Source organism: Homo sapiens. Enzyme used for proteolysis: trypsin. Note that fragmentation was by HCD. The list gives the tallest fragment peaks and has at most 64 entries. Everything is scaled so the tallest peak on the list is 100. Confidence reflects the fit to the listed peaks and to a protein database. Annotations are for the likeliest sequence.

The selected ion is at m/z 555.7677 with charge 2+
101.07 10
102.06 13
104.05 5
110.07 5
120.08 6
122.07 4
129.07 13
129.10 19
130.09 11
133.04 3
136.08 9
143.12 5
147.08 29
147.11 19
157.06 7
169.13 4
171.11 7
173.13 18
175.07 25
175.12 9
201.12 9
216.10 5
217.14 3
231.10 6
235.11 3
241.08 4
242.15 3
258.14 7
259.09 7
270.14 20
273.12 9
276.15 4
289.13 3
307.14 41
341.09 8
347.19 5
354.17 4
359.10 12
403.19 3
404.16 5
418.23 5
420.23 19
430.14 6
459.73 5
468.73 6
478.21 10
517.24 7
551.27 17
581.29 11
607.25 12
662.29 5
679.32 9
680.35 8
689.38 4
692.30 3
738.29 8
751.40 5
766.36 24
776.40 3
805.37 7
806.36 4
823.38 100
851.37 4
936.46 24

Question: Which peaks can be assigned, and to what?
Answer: y1 +K (147.11); y2 +C[Carbamidomethyl] (307.14); y3 +L (420.23); y4 +M (551.27); y5 +Q (679.32); y6 +S (766.36); y7 +G (823.38); y8 +L (936.46); y8 2+ (468.73); b2 +SS (175.07); y1-H2O (129.10); y1-NH3 (130.09); y2-H2O (289.13); y7-H2O (805.37); y7-NH3 (806.36); y7-H2O 2+ (403.19); y8-H2O 2+ (459.73); b2-H2O (157.06); b3-H2O (270.14); a2 (147.08); int LG-CO (143.12); int LG (171.11); int SL-CO (173.13); int SL (201.12); int SQ (216.10); int SLG (258.14); int GSQ (273.12); int GSQM (404.16); imm. Q (101.07); imm. M (104.05); imm. C(cam) (133.04)

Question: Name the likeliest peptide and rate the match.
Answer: SSLGSQMLC[Carbamidomethyl]K (confidence 99%)

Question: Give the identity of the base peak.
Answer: It is y7 at m/z 823.38: the last 7 residues (GSQMLCK), charge 1+.